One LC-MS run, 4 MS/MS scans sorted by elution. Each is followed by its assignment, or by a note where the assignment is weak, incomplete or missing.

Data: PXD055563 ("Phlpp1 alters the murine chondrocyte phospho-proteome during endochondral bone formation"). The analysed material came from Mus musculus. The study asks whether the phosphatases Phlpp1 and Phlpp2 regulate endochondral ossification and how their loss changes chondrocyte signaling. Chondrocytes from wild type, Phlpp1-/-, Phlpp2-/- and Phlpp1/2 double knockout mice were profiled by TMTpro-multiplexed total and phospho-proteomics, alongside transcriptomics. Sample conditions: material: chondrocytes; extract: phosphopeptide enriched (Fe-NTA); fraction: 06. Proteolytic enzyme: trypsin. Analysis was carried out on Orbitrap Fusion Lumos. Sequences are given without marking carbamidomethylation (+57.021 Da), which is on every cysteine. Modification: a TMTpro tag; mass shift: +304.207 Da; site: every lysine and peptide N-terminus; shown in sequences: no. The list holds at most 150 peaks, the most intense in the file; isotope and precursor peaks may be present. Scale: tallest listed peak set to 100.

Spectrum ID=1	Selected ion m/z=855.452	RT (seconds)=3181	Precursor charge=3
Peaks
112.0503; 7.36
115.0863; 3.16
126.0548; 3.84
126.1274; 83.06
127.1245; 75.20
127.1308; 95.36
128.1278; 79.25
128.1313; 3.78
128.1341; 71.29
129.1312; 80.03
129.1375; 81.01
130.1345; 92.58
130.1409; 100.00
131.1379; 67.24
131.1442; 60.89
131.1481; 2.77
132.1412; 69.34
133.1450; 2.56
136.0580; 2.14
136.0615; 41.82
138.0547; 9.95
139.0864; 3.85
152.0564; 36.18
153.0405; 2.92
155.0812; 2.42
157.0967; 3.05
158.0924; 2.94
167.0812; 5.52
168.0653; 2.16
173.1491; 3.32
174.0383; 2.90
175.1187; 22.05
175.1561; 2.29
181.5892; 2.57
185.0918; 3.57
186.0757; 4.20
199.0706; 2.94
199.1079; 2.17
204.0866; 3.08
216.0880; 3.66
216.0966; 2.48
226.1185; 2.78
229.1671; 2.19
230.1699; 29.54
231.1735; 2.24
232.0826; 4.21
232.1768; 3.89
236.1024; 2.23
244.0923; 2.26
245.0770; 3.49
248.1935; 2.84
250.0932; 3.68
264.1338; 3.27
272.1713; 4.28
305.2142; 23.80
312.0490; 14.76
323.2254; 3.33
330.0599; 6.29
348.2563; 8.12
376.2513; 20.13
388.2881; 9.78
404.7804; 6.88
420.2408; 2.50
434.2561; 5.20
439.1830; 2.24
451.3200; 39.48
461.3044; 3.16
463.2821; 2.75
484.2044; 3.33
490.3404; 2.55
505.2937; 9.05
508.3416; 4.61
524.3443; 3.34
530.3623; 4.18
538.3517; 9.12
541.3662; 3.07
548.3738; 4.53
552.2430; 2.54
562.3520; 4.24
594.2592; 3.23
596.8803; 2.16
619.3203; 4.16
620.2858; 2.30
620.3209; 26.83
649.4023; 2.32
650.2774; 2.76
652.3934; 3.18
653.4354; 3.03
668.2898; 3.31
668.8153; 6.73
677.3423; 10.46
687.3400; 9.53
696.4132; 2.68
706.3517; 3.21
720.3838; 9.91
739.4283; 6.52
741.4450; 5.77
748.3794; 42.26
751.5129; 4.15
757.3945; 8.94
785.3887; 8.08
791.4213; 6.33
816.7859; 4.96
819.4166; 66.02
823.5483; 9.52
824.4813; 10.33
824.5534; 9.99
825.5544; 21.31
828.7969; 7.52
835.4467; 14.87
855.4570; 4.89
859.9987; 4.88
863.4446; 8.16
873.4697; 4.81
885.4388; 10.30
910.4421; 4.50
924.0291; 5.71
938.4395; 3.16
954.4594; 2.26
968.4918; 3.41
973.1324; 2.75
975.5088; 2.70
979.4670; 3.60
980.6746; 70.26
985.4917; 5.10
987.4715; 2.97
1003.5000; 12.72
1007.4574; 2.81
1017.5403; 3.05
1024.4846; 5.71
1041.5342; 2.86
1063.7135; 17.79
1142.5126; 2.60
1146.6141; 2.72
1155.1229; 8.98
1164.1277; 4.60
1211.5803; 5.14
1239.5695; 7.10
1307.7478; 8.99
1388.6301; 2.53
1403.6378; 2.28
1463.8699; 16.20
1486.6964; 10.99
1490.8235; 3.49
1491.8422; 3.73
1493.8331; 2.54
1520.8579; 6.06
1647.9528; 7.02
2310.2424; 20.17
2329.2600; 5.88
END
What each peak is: 130.1409 = reporter; 127.1308 = reporter; 130.1345 = reporter; 126.1274 = reporter; 129.1375 = reporter; 129.1312 = reporter; 128.1278 = reporter; 127.1245 = reporter; 128.1341 = reporter; 980.6746 = y3; 132.1412 = reporter; 131.1379 = reporter; 819.4166 = b6; 131.1442 = reporter; 748.3794 = b5; 451.3200 = y1; 620.3209 = b3; 305.2142 = tag ion; 376.2513 = b1; 1063.7135 = y4-H3PO4; 1463.8699 = y8-H3PO4; 1003.5000 = b8; 1486.6964 = b13-H3PO4; 677.3423 = b4; 824.4813 = y10-H3PO4^2; 720.3838 = a5; 505.2937 = b2; 348.2563 = a1; 1647.9528 = y10-H3PO4; 791.4213 = a6; 924.0291 = y13-H3PO4^2; 985.4917 = b8-H2O; 855.4570 = precursor^3; 859.9987 = y11-H3PO4^2; 873.4697 = y10^2; 128.1313 = reporter; 131.1481 = reporter; 975.5088 = a8; 133.1450 = reporter; 244.0923 = int. DGA; 596.8803 = y5-H3PO4^2
Best match: AEDGAAPSPSSET(ph)PKK
Confidence: 65%
Close rivals: AEDGAAPS(ph)PSSETPKK 15%; AEDGAAPSPS(ph)SETPKK 10%; AEDGAAPSPSS(ph)ETPKK 10%
The doubt is over which residue is modified.
Protein match: Myristoylated alanine-rich C-kinase substrate (Marcks, P26645)
Taxon: Mus musculus

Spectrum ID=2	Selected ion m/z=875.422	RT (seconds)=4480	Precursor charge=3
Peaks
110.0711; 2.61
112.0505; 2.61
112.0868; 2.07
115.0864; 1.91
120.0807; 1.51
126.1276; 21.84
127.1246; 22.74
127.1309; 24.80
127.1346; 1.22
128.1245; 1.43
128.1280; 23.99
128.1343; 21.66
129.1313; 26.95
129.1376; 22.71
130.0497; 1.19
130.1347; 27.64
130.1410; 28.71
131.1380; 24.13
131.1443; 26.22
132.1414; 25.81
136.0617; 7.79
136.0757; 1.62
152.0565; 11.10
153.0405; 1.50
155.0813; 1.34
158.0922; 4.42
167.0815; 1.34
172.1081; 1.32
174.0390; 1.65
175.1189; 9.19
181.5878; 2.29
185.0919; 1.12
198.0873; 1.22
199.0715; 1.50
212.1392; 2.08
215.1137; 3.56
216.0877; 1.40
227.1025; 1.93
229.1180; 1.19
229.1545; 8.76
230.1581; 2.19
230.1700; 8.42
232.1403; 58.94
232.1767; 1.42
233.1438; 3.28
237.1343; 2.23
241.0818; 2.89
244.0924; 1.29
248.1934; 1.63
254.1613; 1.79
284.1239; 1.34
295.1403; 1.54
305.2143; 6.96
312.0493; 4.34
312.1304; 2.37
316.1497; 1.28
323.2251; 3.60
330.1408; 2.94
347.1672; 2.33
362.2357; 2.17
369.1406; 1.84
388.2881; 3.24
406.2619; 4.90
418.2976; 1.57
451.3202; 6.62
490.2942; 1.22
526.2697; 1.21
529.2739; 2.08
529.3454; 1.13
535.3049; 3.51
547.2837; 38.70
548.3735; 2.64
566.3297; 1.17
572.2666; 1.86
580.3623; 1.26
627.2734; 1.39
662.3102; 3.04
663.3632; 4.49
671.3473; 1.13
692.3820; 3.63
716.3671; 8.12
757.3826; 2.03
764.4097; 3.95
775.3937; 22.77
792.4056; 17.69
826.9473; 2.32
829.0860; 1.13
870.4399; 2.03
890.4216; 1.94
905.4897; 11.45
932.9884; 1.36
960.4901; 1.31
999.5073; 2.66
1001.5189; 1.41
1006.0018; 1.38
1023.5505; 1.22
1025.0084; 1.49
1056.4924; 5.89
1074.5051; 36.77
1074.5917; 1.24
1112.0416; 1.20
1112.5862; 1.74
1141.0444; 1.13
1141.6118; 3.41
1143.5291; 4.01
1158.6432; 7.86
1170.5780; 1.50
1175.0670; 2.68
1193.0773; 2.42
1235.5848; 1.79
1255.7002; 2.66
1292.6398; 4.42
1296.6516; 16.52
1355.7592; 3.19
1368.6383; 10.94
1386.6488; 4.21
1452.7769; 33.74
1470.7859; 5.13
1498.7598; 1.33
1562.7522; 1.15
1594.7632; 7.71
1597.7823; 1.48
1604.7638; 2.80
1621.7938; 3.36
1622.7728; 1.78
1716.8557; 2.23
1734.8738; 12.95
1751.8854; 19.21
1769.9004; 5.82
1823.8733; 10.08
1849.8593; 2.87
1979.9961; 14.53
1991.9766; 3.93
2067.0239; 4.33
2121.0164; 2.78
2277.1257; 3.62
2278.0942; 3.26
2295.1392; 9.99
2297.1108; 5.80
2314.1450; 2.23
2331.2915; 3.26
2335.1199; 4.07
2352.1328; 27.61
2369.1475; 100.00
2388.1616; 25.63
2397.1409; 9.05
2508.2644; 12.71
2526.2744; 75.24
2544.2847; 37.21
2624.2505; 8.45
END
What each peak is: 232.1403 = y2; 547.2837 = y5; 1074.5051 = y10; 1452.7769 = b10-H3PO4; 130.1410 = reporter; 130.1347 = reporter; 129.1313 = reporter; 131.1443 = reporter; 132.1414 = reporter; 127.1309 = reporter; 131.1380 = reporter; 128.1280 = reporter; 775.3937 = y7; 127.1246 = reporter; 129.1376 = reporter; 126.1276 = reporter; 128.1343 = reporter; 1751.8854 = b13-H3PO4; 792.4056 = b4; 1979.9961 = b15-H3PO4; 1734.8738 = y16-H3PO4; 905.4897 = b5; 1368.6383 = y13-H3PO4; 2295.1392 = b18-H3PO4; 175.1189 = y1; 2624.2505 = precursor; 1158.6432 = b7; 305.2143 = tag ion; 1056.4924 = y10-H2O; 406.2619 = b1; 663.3632 = b3; 158.0922 = y1-NH3; 2067.0239 = b16-H3PO4; 1143.5291 = y11-H3PO4; 764.4097 = a4; 1991.9766 = y18-H3PO4; 692.3820 = b9^2; 215.1137 = y2-NH3; 535.3049 = b2; 1141.6118 = b7-NH3; 1621.7938 = y15-H3PO4; 233.1438 = y2 isotope; 2278.0942 = b17; 662.3102 = y6; 330.1408 = y3-NH3; 1849.8593 = b13; 2121.0164 = y19-H3PO4; 1255.7002 = b8; 347.1672 = y3; 529.2739 = y5-H2O; 112.0868 = Imm-R-NH3; 757.3826 = y7-H2O; 890.4216 = y8; 572.2666 = y11-H3PO4^2; 254.1613 = int. PR; 128.1245 = reporter; 932.9884 = b14-H3PO4^2; 167.0815 = int. PS-H2O; 316.1497 = int. SDL; 127.1346 = reporter; 229.1180 = int. DL; 185.0919 = int. PS
Best match: TEQELPRPQS(ph)PSDLDSLDGR
Confidence: 98%
Protein match: Atrophin-1 (Atn1, O35126)
Taxon: Mus musculus

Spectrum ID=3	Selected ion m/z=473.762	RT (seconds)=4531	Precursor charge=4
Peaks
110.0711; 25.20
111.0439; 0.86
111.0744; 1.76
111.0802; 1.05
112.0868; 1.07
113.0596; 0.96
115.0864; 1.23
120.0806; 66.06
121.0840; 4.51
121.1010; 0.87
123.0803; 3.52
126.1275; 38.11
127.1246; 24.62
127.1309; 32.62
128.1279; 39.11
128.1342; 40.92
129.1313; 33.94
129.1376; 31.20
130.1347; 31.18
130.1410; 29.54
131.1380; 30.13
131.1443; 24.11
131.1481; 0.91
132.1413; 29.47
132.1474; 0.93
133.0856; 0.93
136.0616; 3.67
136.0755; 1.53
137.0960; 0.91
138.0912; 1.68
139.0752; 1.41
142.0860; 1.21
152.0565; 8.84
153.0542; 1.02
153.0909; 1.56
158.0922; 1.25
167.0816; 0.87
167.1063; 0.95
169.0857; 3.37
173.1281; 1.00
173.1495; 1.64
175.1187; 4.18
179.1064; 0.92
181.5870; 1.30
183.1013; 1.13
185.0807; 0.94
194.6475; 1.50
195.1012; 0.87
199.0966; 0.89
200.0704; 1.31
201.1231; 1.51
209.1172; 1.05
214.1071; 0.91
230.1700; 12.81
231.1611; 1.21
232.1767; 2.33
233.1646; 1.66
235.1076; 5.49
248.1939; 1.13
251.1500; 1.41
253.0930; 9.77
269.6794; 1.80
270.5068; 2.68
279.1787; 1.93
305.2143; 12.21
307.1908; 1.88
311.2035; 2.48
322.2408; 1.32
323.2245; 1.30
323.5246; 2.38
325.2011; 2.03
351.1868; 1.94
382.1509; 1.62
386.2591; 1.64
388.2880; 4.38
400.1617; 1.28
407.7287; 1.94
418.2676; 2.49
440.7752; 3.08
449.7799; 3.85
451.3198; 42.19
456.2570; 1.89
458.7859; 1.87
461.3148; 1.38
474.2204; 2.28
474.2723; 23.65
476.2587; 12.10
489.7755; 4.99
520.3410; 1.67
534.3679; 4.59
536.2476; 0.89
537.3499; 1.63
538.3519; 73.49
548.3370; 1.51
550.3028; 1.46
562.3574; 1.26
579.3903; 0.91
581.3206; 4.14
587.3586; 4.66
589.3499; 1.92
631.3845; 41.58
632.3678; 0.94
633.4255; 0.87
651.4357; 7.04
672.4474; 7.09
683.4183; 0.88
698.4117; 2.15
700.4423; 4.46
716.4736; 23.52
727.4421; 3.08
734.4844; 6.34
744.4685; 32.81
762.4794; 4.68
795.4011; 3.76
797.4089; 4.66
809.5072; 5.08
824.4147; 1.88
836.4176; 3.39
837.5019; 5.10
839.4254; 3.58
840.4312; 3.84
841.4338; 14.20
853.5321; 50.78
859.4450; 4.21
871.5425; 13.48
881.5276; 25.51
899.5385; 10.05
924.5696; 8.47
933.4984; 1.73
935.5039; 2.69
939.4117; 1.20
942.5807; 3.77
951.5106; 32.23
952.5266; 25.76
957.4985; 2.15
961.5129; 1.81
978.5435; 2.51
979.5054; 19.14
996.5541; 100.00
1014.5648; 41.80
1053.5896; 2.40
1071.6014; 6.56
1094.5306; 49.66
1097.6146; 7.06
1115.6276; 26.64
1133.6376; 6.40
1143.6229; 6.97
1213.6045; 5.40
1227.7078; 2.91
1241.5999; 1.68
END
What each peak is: 996.5541 = b6-H3PO4; 538.3519 = y2; 120.0806 = Imm-F; 1094.5306 = b6; 451.3198 = y1; 631.3845 = b3-H3PO4; 128.1342 = reporter; 128.1279 = reporter; 126.1275 = reporter; 129.1313 = reporter; 744.4685 = b4-H3PO4; 127.1309 = reporter; 951.5106 = a5; 129.1376 = reporter; 130.1347 = reporter; 131.1380 = reporter; 130.1410 = reporter; 132.1413 = reporter; 881.5276 = b5-H3PO4; 110.0711 = Imm-H; 127.1246 = reporter; 131.1443 = reporter; 979.5054 = b5; 305.2143 = tag ion; 253.0930 = int. HD; 651.4357 = y3; 1143.6229 = b7-H3PO4; 1213.6045 = a7; 534.3679 = a2; 121.0840 = Imm-F isotope; 269.6794 = y2^2; 111.0744 = Imm-H isotope; 1241.5999 = b7; 520.3410 = y2-H2O; 201.1231 = int. LS; 251.1500 = int. IH; 461.3148 = b1; 400.1617 = int. HDF; 562.3574 = b2; 231.1611 = b1^2; 112.0868 = Imm-R-NH3; 173.1281 = int. LS-CO; 132.1474 = reporter; 131.1481 = reporter; 633.4255 = y3-H2O
Best match: RTS(ph)IHDFLSK
Confidence: 70%
Close rivals: RT(ph)SIHDFLSK 25%
The doubt is over which residue is modified.

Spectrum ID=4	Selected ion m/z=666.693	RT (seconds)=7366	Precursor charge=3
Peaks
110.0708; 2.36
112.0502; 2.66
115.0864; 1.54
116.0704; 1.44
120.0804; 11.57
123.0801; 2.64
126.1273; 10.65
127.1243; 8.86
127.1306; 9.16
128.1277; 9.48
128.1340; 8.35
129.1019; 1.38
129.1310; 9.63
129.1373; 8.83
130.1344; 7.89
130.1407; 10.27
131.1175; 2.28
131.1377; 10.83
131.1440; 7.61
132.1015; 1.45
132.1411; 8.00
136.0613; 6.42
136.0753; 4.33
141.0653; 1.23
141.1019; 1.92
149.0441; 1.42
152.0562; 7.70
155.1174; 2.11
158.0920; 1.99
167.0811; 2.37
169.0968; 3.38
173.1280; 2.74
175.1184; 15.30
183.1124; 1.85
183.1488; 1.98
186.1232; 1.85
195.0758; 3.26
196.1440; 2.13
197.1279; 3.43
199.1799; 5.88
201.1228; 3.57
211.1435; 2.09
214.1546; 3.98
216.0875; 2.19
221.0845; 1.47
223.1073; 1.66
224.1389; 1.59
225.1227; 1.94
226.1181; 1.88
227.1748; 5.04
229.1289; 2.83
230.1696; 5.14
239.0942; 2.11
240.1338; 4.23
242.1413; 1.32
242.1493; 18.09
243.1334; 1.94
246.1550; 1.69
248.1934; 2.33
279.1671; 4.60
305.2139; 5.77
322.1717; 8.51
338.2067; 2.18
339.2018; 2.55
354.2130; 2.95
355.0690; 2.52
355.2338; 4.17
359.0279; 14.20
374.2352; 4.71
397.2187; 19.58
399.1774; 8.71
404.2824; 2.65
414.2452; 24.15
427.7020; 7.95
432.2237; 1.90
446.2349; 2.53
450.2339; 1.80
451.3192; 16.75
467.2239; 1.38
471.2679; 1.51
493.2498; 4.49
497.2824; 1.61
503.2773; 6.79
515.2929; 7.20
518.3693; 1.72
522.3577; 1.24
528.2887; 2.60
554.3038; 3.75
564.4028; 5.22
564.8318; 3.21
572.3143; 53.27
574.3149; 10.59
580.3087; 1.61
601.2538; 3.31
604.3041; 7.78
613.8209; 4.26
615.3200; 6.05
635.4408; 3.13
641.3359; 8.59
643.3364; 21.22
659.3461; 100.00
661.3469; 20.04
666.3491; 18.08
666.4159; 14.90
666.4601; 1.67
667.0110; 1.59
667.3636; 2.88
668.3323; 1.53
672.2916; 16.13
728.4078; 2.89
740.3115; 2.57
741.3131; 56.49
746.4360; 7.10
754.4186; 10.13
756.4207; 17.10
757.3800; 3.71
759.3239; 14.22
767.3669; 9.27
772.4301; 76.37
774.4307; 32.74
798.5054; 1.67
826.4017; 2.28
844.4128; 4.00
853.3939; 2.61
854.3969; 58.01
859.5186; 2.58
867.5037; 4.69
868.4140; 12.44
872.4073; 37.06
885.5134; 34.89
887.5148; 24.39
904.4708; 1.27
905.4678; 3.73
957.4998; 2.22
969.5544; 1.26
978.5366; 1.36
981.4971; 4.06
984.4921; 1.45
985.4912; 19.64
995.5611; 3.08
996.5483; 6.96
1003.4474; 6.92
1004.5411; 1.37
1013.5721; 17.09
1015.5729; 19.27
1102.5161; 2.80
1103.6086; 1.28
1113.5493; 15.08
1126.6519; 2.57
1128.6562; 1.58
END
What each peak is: 659.3461 = y7; 772.4301 = y8; 854.3969 = b5-H2O; 741.3131 = b4-H2O; 572.3143 = y6; 872.4073 = b5; 885.5134 = y9; 774.4307 = b5-H3PO4; 887.5148 = b6-H3PO4; 414.2452 = y4; 661.3469 = b4-H3PO4; 985.4912 = b6; 397.2187 = y4-NH3; 1015.5729 = b7-H3PO4; 242.1493 = int. LQ; 1013.5721 = y10; 672.2916 = b3; 175.1184 = y1; 1113.5493 = b7; 759.3239 = b4; 131.1377 = reporter; 126.1273 = reporter; 574.3149 = b3-H3PO4; 130.1407 = reporter; 754.4186 = y8-H2O; 129.1310 = reporter; 128.1277 = reporter; 127.1306 = reporter; 127.1243 = reporter; 129.1373 = reporter; 641.3359 = y7-H2O; 128.1340 = reporter; 132.1411 = reporter; 130.1344 = reporter; 131.1440 = reporter; 515.2929 = y5; 996.5483 = y10-NH3; 503.2773 = b2-H3PO4; 199.1799 = int. LL-CO; 305.2139 = tag ion; 227.1748 = int. LL; 867.5037 = y9-H2O; 240.1338 = int. PAA; 355.2338 = int. LLQ; 844.4128 = a5; 214.1546 = int. LQ-CO; 554.3038 = y6-H2O; 201.1228 = int. SL; 169.0968 = int. PA; 601.2538 = b2; 995.5611 = y10-H2O; 229.1289 = y2-NH3; 173.1280 = int. SL-CO; 1126.6519 = y11; 957.4998 = a6; 158.0920 = y1-NH3; 141.1019 = int. PA-CO; 183.1124 = int. SL-H2O; 246.1550 = y2; 497.2824 = y5-H2O; 1128.6562 = b8-H3PO4
Best match: S(ph)EASLLQLLSGTPAAR
Confidence: 99%
Protein match: Pleckstrin homology domain-containing family G member 5 (Plekhg5, Q66T02)
Taxon: Mus musculus